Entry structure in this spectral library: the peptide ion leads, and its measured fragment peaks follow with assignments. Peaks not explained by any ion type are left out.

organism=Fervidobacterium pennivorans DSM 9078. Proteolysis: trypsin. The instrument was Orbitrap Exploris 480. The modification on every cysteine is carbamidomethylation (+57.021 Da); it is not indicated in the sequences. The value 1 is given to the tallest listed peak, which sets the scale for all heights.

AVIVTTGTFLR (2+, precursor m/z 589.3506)
120.081 [0.14] [immonium F];
143.118 [0.43] [a2];
171.113 [0.52] [b2];
173.129 [0.05] [internal-VT-CO];
175.119 [0.22] [y1];
185.165 [0.59] [internal-VI-CO];
201.123 [0.11] [internal-VT];
213.159 [0.35] [internal-VI];
284.196 [0.37] [b3];
593.341 [0.21] [y5];
694.387 [0.28] [y6];
795.435 [1.00] [y7];
876.494 [0.05] [y8-H2O];
894.503 [0.72] [y8];
1007.587 [0.31] [y9]
Posterior probability: 99%

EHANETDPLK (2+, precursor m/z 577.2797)
129.103 [0.60] [y1-H2O];
130.087 [0.30] [y1-NH3];
147.113 [0.68] [y1];
183.150 [0.22] [internal-PL-CO];
209.105 [0.06] [internal-HA];
211.145 [0.15] [internal-PL];
239.117 [0.10] [a2];
249.099 [0.67] [b2-H2O];
260.198 [0.21] [y2];
267.110 [0.66] [b2];
320.136 [0.16] [b3-H2O];
338.146 [0.21] [b3];
357.251 [1.00] [y3];
434.177 [0.08] [b4-H2O];
472.281 [0.06] [y4];
512.757 [0.15] [y9^2+];
563.222 [0.11] [b5-H2O];
568.275 [0.12] [precursor-H2O^2+];
573.326 [0.09] [y5];
702.366 [0.06] [y6];
779.295 [0.25] [b7-H2O];
780.289 [0.12] [b7-NH3];
797.308 [0.28] [b7];
816.414 [0.24] [y7];
887.451 [0.60] [y8]
Posterior probability: 99%

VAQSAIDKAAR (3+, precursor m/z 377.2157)
143.118 [0.75] [a2];
159.076 [0.15] [internal-SA];
171.112 [0.29] [b2];
175.119 [0.58] [y1];
198.087 [0.10] [internal-QS-H2O];
200.103 [0.43] [internal-AQ];
216.097 [0.11] [internal-QS];
246.156 [0.13] [y2];
269.125 [0.13] [internal-AQS-H2O];
287.134 [0.14] [internal-AQS];
317.194 [0.26] [y3];
337.204 [0.19] [y6^2+];
372.722 [0.16] [y7^2+];
416.237 [0.42] [y8^2+];
445.288 [0.50] [y4];
471.262 [0.50] [y9-H2O^2+];
471.757 [0.73] [y9-NH3^2+];
515.786 [0.33] [y10^2+];
560.315 [0.78] [y5];
673.401 [0.37] [y6];
744.436 [0.46] [y7];
831.468 [1.00] [y8]
Posterior probability: 99%

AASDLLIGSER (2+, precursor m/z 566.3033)
143.081 [0.53] [b2];
175.119 [0.37] [y1];
448.214 [0.81] [y4];
561.299 [1.00] [y5];
674.383 [0.86] [y6];
787.464 [0.36] [y7];
989.528 [0.49] [y9]
Posterior probability: 99%

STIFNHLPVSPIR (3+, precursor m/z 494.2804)
120.081 [0.07] [immonium F];
161.092 [0.23] [a2];
171.076 [0.04] [b2-H2O];
175.119 [0.09] [y1];
189.087 [0.19] [b2];
223.155 [0.05] [internal-HL-CO];
251.151 [0.06] [internal-HL];
252.108 [0.09] [internal-NH];
284.160 [0.07] [b3-H2O];
334.709 [0.05] [y6^2+];
341.669 [0.04] [b6-H2O^2+];
365.193 [0.04] [internal-NHL];
368.228 [0.04] [y3-NH3];
385.257 [0.08] [y3];
399.177 [0.15] [internal-FNH];
455.263 [0.03] [y4-NH3];
472.287 [0.17] [y4];
512.261 [0.12] [internal-IFNH];
571.360 [0.06] [y5];
590.336 [0.04] [y10^2+];
646.878 [0.03] [y11^2+];
647.377 [0.04] [y11^2+ M+1];
651.382 [0.04] [y6-NH3];
668.408 [1.00] [y6];
781.494 [0.16] [y7];
918.550 [0.06] [y8];
1032.593 [0.03] [y9]
Posterior probability: 99%

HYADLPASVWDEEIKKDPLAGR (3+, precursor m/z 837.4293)
136.076 [0.12] [immonium Y];
159.092 [0.13] [immonium W];
175.119 [0.13] [y1];
273.134 [0.55] [a2];
301.129 [0.57] [b2];
341.181 [0.12] [internal-KDP];
487.193 [0.24] [b4];
513.314 [1.00] [y5];
600.277 [0.27] [b5];
628.348 [0.26] [y6];
756.435 [0.20] [y7];
884.537 [0.19] [y8];
956.002 [0.49] [y17^2+];
1012.555 [0.18] [y18^2+];
1105.588 [0.25] [y20^2+];
1187.106 [0.11] [y21^2+];
1370.720 [0.12] [y12];
1556.814 [0.15] [y13]
Posterior probability: 99%